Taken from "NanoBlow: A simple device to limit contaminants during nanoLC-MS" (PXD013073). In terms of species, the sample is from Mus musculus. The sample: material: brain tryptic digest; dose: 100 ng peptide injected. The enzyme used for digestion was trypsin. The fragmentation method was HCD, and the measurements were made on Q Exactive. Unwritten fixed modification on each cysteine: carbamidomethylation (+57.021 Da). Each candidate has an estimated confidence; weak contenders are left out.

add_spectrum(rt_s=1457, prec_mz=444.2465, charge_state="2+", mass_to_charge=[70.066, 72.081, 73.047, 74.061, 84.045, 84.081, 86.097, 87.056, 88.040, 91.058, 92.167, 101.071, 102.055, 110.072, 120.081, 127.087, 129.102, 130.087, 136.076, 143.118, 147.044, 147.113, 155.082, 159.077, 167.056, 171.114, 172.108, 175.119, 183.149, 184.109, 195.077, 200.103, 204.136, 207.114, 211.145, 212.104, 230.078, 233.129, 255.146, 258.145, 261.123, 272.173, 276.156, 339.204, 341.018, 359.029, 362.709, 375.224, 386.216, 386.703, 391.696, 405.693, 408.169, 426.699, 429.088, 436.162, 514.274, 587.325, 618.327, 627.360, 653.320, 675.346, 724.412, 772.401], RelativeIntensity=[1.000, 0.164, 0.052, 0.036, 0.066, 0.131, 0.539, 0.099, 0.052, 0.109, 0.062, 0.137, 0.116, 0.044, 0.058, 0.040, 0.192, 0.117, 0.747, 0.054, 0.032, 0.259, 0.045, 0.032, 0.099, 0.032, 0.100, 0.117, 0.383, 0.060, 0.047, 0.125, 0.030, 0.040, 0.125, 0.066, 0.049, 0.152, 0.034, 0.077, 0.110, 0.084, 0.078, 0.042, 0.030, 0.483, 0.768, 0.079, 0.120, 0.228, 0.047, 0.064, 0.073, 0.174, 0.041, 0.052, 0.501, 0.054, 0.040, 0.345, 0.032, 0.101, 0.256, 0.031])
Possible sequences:
- YPIQNPR (confident)
PTMs: none
Precursor error: +13.9 ppm
Share of listed intensity explained: 60%
Protein's organism: Mus musculus
Observed mass: 886.478 Da
Residues the ladder does not order: none
Marked peaks:
- immonium P, 70.066
- immonium Q-17, 84.045
- immonium L/I, 86.097
- immonium N, 87.056
- immonium Q, 101.071
- immonium Y, 136.076
- y1, 175.119
- internal-PI-28, 183.149
- internal-NP-28, 184.109
- internal-PI, 211.145
- internal-NP, 212.104
- a2, 233.129
- y2-17, 255.146
- b2, 261.123
- y2, 272.173
- internal-PIQ, 339.204
- y6(2+), 362.709
- y3, 386.216
- y4, 514.274
- y5, 627.360
- y6, 724.412